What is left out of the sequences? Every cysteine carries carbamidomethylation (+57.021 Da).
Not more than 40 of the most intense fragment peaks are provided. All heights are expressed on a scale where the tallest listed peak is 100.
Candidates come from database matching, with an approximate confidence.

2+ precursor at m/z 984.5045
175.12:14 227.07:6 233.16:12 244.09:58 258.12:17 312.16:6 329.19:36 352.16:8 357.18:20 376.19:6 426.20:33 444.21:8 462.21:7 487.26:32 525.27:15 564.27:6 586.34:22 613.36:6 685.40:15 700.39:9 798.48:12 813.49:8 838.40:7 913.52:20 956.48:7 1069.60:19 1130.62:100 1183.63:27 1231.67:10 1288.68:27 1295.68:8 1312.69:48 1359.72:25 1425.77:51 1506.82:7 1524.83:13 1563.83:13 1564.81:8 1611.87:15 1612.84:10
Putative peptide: AWFGFAGTPGYLSPEVLR
Confidence: 0.99
Modifications: none
Formula: C95H134N22O24
Calculated monoisotopic mass: 1966.9941 Da
Cleavages seen: 11 of 17
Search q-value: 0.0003
Specificity: one end was not made by the enzyme
Interpreted peaks:
175.12: y1
258.12: b2
352.16: FGF internal
444.21: b4-H2O
462.21: b4
613.36: y5
700.39: y6
813.49: y7
838.40: b8
1130.62: y10
1231.67: y11
1288.68: y12
1359.72: y13
1506.82: y14
1563.83: y15

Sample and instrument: Species of origin: Homo sapiens. Sample details: strain: HEK293T; material: cells; genotype: overexpression of GFP-USF2; treatment: GFP-Trap pull-down (bait GFP-USF2); extract: GFP-Trap eluate. The proteins had been digested by trypsin. How were the spectra acquired? On Orbitrap Exploris 240, using HCD.